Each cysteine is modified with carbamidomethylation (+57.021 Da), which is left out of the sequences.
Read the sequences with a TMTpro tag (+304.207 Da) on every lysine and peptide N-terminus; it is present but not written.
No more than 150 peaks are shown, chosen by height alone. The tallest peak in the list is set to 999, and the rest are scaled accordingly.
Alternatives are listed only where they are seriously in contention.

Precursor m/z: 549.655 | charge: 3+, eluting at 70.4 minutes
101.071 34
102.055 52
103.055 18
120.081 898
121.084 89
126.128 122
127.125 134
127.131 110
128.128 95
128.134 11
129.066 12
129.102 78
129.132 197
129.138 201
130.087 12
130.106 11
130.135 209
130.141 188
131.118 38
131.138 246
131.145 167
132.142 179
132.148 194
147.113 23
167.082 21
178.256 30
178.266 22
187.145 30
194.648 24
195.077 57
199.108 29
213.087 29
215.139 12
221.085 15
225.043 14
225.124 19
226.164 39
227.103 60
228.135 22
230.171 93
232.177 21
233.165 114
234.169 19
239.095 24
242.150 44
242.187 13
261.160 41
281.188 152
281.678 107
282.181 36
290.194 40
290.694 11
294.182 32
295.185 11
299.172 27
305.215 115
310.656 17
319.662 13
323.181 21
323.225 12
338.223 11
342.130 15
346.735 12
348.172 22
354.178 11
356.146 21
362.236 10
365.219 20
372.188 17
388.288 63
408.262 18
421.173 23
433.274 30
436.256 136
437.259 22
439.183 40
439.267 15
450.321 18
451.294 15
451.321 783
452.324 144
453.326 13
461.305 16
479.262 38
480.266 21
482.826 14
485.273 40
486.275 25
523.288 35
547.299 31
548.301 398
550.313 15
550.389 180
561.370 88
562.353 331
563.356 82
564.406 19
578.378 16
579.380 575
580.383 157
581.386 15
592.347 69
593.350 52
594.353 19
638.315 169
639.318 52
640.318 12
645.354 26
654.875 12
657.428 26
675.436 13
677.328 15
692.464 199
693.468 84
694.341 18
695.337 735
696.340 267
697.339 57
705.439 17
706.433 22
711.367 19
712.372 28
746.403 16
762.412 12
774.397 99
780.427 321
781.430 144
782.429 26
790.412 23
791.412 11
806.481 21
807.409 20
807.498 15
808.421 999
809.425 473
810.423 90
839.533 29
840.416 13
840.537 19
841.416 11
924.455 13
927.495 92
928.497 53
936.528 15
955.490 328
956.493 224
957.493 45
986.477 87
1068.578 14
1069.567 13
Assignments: 451.321 = y1+ +K | 226.164 = y1++ | 579.380 = y2+ +Q | 290.194 = y2++ | 692.464 = y3+ +L | 346.735 = y3++ | 839.533 = y4+ +F | 436.256 = b1+ +M | 523.288 = b2+ +S | 638.315 = b3+ +D | 695.337 = b4+ +G | 808.421 = b5+ +L | 955.490 = b6+ +F | 1068.578 = b7+ +L | 561.370 = y2-H2O+ | 562.353 = y2-NH3+ | 281.678 = y2-NH3++ | 675.436 = y3-NH3+ | 338.223 = y3-NH3++ | 677.328 = b4-H2O+ | 790.412 = b5-H2O+ | 408.262 = a1+ | 780.427 = a5+ | 927.495 = a6+ | 233.165 = int. LF-CO | 242.150 = int. LQ | 261.160 = int. LF | 101.071 = immonium Q | 120.081 = immonium F | 305.215 = intact tag | 126.128 = reporter ion | 127.125 = reporter ion | 127.131 = reporter ion | 128.128 = reporter ion | 128.134 = reporter ion | 129.132 = reporter ion | 129.138 = reporter ion | 130.135 = reporter ion | 130.141 = reporter ion | 131.138 = reporter ion | 131.145 = reporter ion | 132.142 = reporter ion | 132.148 = reporter ion | 121.084 = immonium F iso1 | 234.169 = int. LF-CO iso1 | 282.181 = y2-NH3++ iso1 | 290.694 = y2++ iso1 | 437.259 = b1+ iso1 | 452.324 = y1+ iso1 | 453.326 = y1+ iso2 | 563.356 = y2-NH3+ iso1 | 580.383 = y2+ iso1 | 581.386 = y2+ iso2 | 639.318 = b3+ iso1 | 640.318 = b3+ iso2 | 693.468 = y3+ iso1 | 696.340 = b4+ iso1 | 697.339 = b4+ iso2 | 781.430 = a5+ iso1 | 782.429 = a5+ iso2 | 791.412 = b5-H2O+ iso1 | 809.425 = b5+ iso1 | 810.423 = b5+ iso2 | 840.537 = y4+ iso1 | 928.497 = a6+ iso1 | 956.493 = b6+ iso1 | 957.493 = b6+ iso2
First choice: MSDGLFLQK (high, 99%)
Formula: C62[13C]14H125N13[15N]4O20S
Theoretical neutral mass: 1645.9359 Da
Matched intensity: 79%
Protein's organism: Mus musculus
Measured neutral mass: 1645.943 Da

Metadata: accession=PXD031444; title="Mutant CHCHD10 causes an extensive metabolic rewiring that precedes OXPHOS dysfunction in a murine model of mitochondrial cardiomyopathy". Sample species: Mus musculus. Recorded for this sample: material: heart. Proteolysis: trypsin. Measured on Orbitrap Fusion Lumos (HCD).